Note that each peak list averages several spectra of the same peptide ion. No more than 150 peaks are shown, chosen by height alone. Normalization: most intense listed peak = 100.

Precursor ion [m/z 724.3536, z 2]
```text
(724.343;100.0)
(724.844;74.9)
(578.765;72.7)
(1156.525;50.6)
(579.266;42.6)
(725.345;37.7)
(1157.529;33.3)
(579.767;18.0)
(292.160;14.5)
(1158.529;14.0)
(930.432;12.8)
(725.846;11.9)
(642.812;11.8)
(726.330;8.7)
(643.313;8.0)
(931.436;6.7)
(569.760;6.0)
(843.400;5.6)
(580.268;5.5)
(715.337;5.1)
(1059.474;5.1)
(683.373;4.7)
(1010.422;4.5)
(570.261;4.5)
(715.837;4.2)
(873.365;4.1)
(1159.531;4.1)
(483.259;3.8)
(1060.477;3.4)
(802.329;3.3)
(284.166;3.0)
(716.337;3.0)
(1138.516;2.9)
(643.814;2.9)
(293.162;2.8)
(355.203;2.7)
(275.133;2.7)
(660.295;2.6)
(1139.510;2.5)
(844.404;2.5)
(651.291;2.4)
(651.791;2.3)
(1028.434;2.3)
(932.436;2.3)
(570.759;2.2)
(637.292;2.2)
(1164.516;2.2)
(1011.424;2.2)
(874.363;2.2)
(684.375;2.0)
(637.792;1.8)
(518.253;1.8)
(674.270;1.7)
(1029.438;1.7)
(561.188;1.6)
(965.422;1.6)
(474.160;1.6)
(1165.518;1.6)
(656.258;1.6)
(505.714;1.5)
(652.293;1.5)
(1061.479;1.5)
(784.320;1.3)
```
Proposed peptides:
1) YKPESC(cam)SIQAHK | 0.99
PTMs: carbamidomethylation on C6
Molecular formula: C62H98N18O20S
Bonds covered: 10 of 11
Annotation:
  275.133 b2-NH3
  284.166 y2
  292.160 b2
  293.162 b2 isotope
  355.203 y3
  474.160 int(PESC(cam))
  483.259 y4
  518.253 b4
  561.188 int(PESC(cam)S)
  569.760 y10-H2O²⁺
  570.261 y10-H2O²⁺ isotope
  570.759 y10-H2O²⁺ 2nd isotope
  578.765 y10²⁺
  579.266 y10²⁺ isotope
  579.767 y10²⁺ 2nd isotope
  580.268 y10²⁺ 3rd isotope
  642.812 y11²⁺
  643.313 y11²⁺ isotope
  643.814 y11²⁺ 2nd isotope
  651.291 b11²⁺
  651.791 b11²⁺ isotope
  652.293 b11²⁺ 2nd isotope
  674.270 int(PESC(cam)SI)
  683.373 y6
  684.375 y6 isotope
  715.337 precursor-H2O²⁺
  715.837 precursor-H2O²⁺ isotope
  716.337 precursor-H2O²⁺ 2nd isotope
  724.343 precursor²⁺
  724.844 precursor²⁺ isotope
  725.345 precursor²⁺ 2nd isotope
  725.846 precursor²⁺ 3rd isotope
  843.400 y7
  844.404 y7 isotope
  930.432 y8
  931.436 y8 isotope
  932.436 y8 2nd isotope
  965.422 b8
  1059.474 y9
  1060.477 y9 isotope
  1061.479 y9 2nd isotope
  1138.516 y10-H2O
  1139.510 y10-H2O isotope
  1156.525 y10
  1157.529 y10 isotope
  1158.529 y10 2nd isotope
  1159.531 y10 3rd isotope
  1164.516 b10
  1165.518 b10 isotope

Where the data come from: Organism(s): Zea mays. Fragmentation mode: CID.